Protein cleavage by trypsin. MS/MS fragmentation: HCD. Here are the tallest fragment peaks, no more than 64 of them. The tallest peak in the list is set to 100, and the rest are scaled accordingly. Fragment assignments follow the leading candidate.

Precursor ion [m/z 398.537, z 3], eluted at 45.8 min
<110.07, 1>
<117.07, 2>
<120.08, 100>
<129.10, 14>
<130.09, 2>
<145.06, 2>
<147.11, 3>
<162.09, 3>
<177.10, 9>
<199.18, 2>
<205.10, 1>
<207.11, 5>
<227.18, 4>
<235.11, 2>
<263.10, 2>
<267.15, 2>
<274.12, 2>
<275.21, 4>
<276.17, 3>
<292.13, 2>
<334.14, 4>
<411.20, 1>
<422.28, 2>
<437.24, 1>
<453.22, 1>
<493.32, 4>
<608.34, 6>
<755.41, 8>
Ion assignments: 120.08 [imm. F]; 129.10 [y1-H2O]; 177.10 [int GF-CO]; 755.41 [y6]; 608.34 [y5]; 207.11 [a2]; 334.14 [int FDA]; 275.21 [y2]; 493.32 [y4]; 147.11 [y1]; 276.17 [int FK]; 422.28 [y3]; 130.09 [y1-NH3]; 235.11 [b2]; 263.10 [int FD]; 292.13 [b3]; 274.12 [b3-H2O]; 145.06 [int SG]; 117.07 [int SG-CO]; 205.10 [int GF]
Interpretation: FSGFFDAFKK
Est. probability: 0.99
Formula: C60H80N12O14
Monoisotopic mass: 1192.5917 Da
Explained intensity: 91%
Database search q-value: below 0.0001
Precursor neutral mass: 1192.589 Da